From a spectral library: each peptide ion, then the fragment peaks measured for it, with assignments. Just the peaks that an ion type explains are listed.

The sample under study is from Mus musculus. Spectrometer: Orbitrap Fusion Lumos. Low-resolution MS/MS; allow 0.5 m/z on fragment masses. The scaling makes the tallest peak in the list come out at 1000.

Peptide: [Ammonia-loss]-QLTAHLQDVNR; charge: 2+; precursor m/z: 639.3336
m/z=175.10 | y=339 | ann=y1
m/z=197.22 | y=115 | ann=a2
m/z=225.12 | y=88 | ann=b2
m/z=272.16 | y=161 | ann=y2-NH3
m/z=289.28 | y=103 | ann=y2
m/z=308.13 | y=141 | ann=b3-H2O
m/z=326.14 | y=344 | ann=b3
m/z=379.21 | y=76 | ann=b4-H2O
m/z=388.27 | y=489 | ann=y3
m/z=389.12 | y=148 | ann=y3 isotope
m/z=441.31 | y=410 | ann=y7++
m/z=476.88 | y=122 | ann=y8++
m/z=503.28 | y=259 | ann=y4
m/z=504.18 | y=80 | ann=y4 isotope
m/z=534.29 | y=557 | ann=b5
m/z=535.21 | y=187 | ann=b5 isotope
m/z=614.28 | y=126 | ann=y5-NH3
m/z=631.20 | y=806 | ann=y5
m/z=632.28 | y=173 | ann=y5 isotope
m/z=647.36 | y=151 | ann=b6
m/z=744.36 | y=1000 | ann=y6
m/z=745.42 | y=371 | ann=y6 isotope
m/z=775.34 | y=81 | ann=b7
m/z=881.46 | y=351 | ann=y7
m/z=882.36 | y=147 | ann=y7 isotope
m/z=890.38 | y=111 | ann=b8
m/z=952.53 | y=131 | ann=y8
Reliability: 99%

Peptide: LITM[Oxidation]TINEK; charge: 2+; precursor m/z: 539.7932
m/z=129.16 | y=673 | ann=y1-H2O
m/z=147.07 | y=585 | ann=y1
m/z=199.15 | y=1000 | ann=a2
m/z=227.14 | y=266 | ann=b2
m/z=243.29 | y=133 | ann=y4-H2O++
m/z=258.15 | y=436 | ann=y2-H2O
m/z=373.20 | y=289 | ann=y3-NH3
m/z=390.19 | y=344 | ann=y3
m/z=503.28 | y=275 | ann=y4
m/z=604.16 | y=346 | ann=y5
m/z=751.36 | y=170 | ann=y6
m/z=852.39 | y=323 | ann=y7
Reliability: 99%

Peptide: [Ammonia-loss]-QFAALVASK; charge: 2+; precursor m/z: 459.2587
m/z=129.18 | y=469 | ann=y1-H2O
m/z=147.16 | y=514 | ann=y1
m/z=231.15 | y=883 | ann=a2
m/z=234.15 | y=883 | ann=y2
m/z=259.11 | y=299 | ann=b2
m/z=287.14 | y=193 | ann=y3-H2O
m/z=302.17 | y=436 | ann=a3
m/z=305.19 | y=1000 | ann=y3
m/z=312.08 | y=250 | ann=b3-H2O
m/z=330.16 | y=963 | ann=b3
m/z=401.27 | y=490 | ann=b4
m/z=404.32 | y=686 | ann=y4
m/z=405.24 | y=256 | ann=y4 isotope
m/z=517.27 | y=460 | ann=y5
m/z=588.30 | y=293 | ann=y6
m/z=659.43 | y=219 | ann=y7
Reliability: 99%